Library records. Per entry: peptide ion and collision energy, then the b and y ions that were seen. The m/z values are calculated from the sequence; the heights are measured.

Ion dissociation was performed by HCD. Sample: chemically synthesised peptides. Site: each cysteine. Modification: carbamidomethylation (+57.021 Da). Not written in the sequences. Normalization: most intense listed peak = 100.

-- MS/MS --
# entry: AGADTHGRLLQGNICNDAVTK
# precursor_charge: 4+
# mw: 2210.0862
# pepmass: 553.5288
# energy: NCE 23
Ion m/z               Relative intensity    ion
=================================================================
129.066               2                     b2
147.113               3                     y1
200.103               1                     b3
248.160               8                     y2
267.150               1                     y5²⁺
315.130               1                     b4
324.172               2                     y6²⁺
347.229               5                     y3
383.683               1                     b8²⁺
393.207               1                     b12³⁺
404.187               8                     y7²⁺
418.266               8                     y4
431.222               12                    b13³⁺
440.225               1                     b9²⁺
460.729               7                     y8²⁺
468.916               7                     b14³⁺
496.767               1                     b10²⁺
517.750               1                     y9²⁺
522.260               2                     b15³⁺
533.293               11                    y5
553.626               24                    y15³⁺
560.797               5                     b11²⁺
589.307               9                     b12²⁺
598.616               4                     b17³⁺
622.295               1                     b18³⁺
632.995               1                     y17³⁺
646.329               100                   b13²⁺
647.336               63                    y6
655.318               1                     b19³⁺
671.337               1                     y18³⁺
689.001               1                     b20³⁺
695.016               1                     y19³⁺
702.871               43                    b14²⁺
714.024               4                     y20³⁺
782.886               4                     b15²⁺
807.367               24                    y7
839.908               1                     b16²⁺
897.421               2                     b17²⁺
920.451               2                     y8
932.940               2                     b18²⁺
992.527               1                     b10

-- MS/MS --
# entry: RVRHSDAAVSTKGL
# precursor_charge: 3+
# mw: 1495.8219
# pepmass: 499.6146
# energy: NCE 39
Ion m/z               Relative intensity    ion
=================================================================
132.102               18                    y1
189.123               18                    y2
206.643               1                     b3²⁺
275.172               3                     b4²⁺
317.218               12                    y3
318.688               5                     b5²⁺
376.202               100                   b6²⁺
411.720               23                    b7²⁺
412.278               6                     b3
447.239               85                    b8²⁺
496.773               48                    b9²⁺
505.298               5                     y5
540.289               41                    b10²⁺
590.813               16                    b11²⁺
654.860               18                    b12²⁺
683.371               2                     b13²⁺
751.396               3                     b6
893.470               3                     b8
992.538               3                     b9

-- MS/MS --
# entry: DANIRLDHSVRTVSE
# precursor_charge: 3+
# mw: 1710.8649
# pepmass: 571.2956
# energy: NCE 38
Ion m/z               Relative intensity    ion
=================================================================
148.060               65                    y1
187.071               33                    b2
235.092               43                    y2
285.653               2                     b5²⁺
301.114               18                    b3
414.198               3                     b4
457.738               15                    y8²⁺
468.238               17                    b8²⁺
511.754               13                    b9²⁺
515.252               2                     y9²⁺
570.299               14                    b5
591.310               19                    y5
639.339               12                    b11²⁺
649.844               17                    y11²⁺
683.383               24                    b6
689.863               17                    b12²⁺
690.378               52                    y6
706.386               24                    y12²⁺
739.397               13                    b13²⁺
763.408               59                    y13²⁺
777.410               100                   y7
782.913               7                     b14²⁺
798.410               99                    b7
798.926               9                     y14²⁺
914.469               27                    y8
935.469               4                     b8
1029.496              4                     y9
1142.580              4                     y10